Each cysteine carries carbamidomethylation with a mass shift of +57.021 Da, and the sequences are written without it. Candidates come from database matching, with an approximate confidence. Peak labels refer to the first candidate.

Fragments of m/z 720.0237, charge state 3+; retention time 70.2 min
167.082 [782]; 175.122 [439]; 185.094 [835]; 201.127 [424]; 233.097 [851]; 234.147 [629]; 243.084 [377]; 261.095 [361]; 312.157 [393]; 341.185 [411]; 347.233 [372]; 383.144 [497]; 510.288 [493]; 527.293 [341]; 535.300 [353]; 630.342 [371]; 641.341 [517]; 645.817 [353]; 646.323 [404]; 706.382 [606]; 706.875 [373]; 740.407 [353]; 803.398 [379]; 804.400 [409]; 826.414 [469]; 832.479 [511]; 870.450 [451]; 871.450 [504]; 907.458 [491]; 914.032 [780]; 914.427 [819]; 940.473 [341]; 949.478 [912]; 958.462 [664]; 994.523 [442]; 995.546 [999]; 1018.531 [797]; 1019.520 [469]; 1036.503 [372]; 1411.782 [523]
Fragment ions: {"y17^2": 949.478, "a2": 233.097, "y8": 958.462, "y2": 234.147, "y12^2": 706.382, "y5": 641.341, "y7": 871.450, "y4": 510.288, "y14-NH3^2": 826.414, "y15^2": 870.450, "internal PDK": 341.185, "b2-H2O": 243.084, "y3": 347.233, "b2": 261.095, "y6": 740.407, "y8-H2O": 940.473}
Top hit: EMASAQEPDKLSMVMYLSK
Posterior probability: 0.99
Intensity explained: 40%
Cleavages seen: 10 of 18
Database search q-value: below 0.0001
From protein: [F-actin]-monooxygenase MICAL2 (MICAL2, O94851)
Protein's organism: Homo sapiens
Stretches of unproven order: E1-M2, A3-S4, A5-E7, P8-L11, S18-K19

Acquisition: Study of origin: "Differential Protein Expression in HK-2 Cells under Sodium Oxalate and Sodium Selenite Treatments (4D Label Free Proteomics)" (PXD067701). organism=Homo sapiens. Recorded for this sample: strain: HK-2; material: cells. Cleavage enzyme: trypsin. Tandem mass spectra were obtained on Q Exactive by means of HCD fragmentation.